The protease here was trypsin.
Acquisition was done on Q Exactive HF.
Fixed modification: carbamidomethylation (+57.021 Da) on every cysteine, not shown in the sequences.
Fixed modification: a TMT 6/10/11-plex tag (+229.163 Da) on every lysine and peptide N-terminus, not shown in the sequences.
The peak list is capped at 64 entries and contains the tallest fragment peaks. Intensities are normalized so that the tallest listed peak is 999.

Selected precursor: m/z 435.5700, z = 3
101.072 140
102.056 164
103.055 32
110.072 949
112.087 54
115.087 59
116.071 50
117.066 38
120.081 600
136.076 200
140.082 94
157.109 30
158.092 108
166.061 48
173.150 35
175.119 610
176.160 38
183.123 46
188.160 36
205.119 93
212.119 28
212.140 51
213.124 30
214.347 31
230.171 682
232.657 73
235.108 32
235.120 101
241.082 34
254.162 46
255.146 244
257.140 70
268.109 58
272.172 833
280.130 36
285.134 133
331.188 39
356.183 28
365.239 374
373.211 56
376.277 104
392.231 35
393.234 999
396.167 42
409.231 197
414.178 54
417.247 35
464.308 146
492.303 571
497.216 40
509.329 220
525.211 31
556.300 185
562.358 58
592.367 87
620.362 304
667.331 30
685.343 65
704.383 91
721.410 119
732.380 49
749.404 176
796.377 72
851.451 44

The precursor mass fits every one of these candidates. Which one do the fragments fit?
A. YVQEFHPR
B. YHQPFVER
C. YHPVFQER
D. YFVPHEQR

A
Count of matched b and y ions: 10 for A, 2 for B, 2 for C and 2 for D.

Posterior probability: 99%
Annotated peaks: {"175.119": "y1 +R", "272.172": "y2 +P", "409.231": "y3 +H", "205.119": "y3(2+)", "556.300": "y4 +F", "685.343": "y5 +E", "393.234": "b1 +Y", "492.303": "b2 +V", "620.362": "b3 +Q", "749.404": "b4 +E", "157.109": "y1-H2O", "158.092": "y1-NH3", "254.162": "y2-H2O", "255.146": "y2-NH3", "667.331": "y5-H2O", "796.377": "y6-NH3", "732.380": "b4-NH3", "365.239": "a1", "464.308": "a2", "592.367": "a3", "721.410": "a4", "235.120": "int. HP", "257.140": "int. FH-CO", "285.134": "int. FH", "396.167": "int. EFH-H2O", "414.178": "int. EFH", "101.072": "immonium Q", "102.056": "immonium E", "110.072": "immonium H", "112.087": "immonium R-NH3", "120.081": "immonium F", "136.076": "immonium Y", "230.171": "tag ion"}